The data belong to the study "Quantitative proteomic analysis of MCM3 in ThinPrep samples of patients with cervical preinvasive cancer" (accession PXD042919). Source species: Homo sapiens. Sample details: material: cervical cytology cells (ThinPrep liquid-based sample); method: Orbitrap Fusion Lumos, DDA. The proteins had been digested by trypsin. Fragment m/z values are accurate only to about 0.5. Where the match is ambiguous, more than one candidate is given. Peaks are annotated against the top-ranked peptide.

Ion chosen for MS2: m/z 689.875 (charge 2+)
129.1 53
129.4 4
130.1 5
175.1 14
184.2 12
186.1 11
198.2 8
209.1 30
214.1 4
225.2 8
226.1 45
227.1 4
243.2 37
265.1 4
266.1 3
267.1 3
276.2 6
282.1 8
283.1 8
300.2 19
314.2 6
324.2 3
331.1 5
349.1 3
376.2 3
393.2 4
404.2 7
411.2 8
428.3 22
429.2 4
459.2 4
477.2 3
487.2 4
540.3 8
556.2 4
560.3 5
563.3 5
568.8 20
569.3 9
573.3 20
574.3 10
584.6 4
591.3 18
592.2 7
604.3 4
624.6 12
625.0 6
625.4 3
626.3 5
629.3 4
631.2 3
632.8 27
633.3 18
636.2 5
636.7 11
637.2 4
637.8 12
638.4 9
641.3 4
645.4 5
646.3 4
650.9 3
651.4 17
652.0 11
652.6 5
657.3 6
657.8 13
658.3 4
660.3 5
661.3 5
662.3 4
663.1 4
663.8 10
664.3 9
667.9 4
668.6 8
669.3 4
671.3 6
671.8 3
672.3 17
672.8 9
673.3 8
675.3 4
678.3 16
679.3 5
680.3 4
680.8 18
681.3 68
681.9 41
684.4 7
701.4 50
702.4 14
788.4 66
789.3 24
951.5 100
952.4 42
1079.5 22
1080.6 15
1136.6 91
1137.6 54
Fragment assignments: y(1)+ (175.1), b(2)-H2O+ (225.2), b(2)-NH3+ (226.1), b(2)+ (243.2), y(2)+ (276.2), b(3)-H2O+ (282.1), b(3)-NH3+ (283.1), b(3)+ (300.2), y(3)+ (404.2), b(4)-NH3+ (411.2), b(4)+ (428.3), b(4)+ isotope (429.2), y(9)++ (540.3), a(5)+ (563.3), y(10)++ (568.8), b(5)-H2O+ (573.3), b(5)+ (591.3), b(5)+ isotope (592.2), y(5)+ (604.3), y(11)++ (632.8), b(6)-H2O+ (660.3), b(6)+ (678.3), b(6)+ isotope (679.3), prec-H2O++ (681.3), y(6)-NH3+ (684.4), y(6)+ (701.4), y(6)+ isotope (702.4), y(7)+ (788.4), y(7)+ isotope (789.3), y(8)+ (951.5), y(8)+ isotope (952.4), y(9)+ (1079.5), y(9)+ isotope (1080.6), y(10)+ (1136.6), y(10)+ isotope (1137.6)
Putative peptide: NKGKYSPTVQTR (0.99)
PTMs: none; Calculated mass: 1377.7365 Da; Matched intensity: 62%; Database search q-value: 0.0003; Residues the ladder does not order: T8-V9